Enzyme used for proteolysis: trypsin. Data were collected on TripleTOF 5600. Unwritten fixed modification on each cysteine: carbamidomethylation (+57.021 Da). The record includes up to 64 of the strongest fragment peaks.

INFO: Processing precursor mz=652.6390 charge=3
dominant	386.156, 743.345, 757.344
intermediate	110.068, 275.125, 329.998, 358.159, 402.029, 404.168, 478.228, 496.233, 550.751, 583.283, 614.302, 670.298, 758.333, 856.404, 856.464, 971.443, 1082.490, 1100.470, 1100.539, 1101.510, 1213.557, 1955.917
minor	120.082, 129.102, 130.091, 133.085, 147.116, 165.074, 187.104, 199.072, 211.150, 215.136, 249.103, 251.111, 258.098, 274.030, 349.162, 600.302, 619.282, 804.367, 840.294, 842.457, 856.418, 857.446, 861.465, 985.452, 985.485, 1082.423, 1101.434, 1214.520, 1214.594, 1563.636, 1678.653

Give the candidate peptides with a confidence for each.
1) HHEPLELEDVSSSFSDK, 0.99

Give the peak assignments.
imm. H 110.068, imm. F 120.082, y1-H2O 129.102, b4 2+ 251.111, b2 275.125, int. LED 358.159, b3-H2O 386.156, b3 404.168, y4-H2O 478.228, y4 496.233, b9 2+ 550.751, b5 614.302, y6 670.298, b6 743.345, y7 757.344, b14 2+ 804.367, y8 856.404, b7 856.418, y9 971.443, b8 985.485, b9-H2O 1082.490, y10 1100.470, y11 1213.557

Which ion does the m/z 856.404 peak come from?
At m/z 856.404: y8, corresponding to the last 8 residues (VSSSFSDK), charge 1+.

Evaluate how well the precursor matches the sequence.
Calculated m/z 652.6376 implies an error of +2.2 ppm.

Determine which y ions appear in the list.
y4, y6, y7, y8, y9, y10 and y11.

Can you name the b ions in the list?
b2, b3, b4, b5, b6, b7, b8, b9 and b14.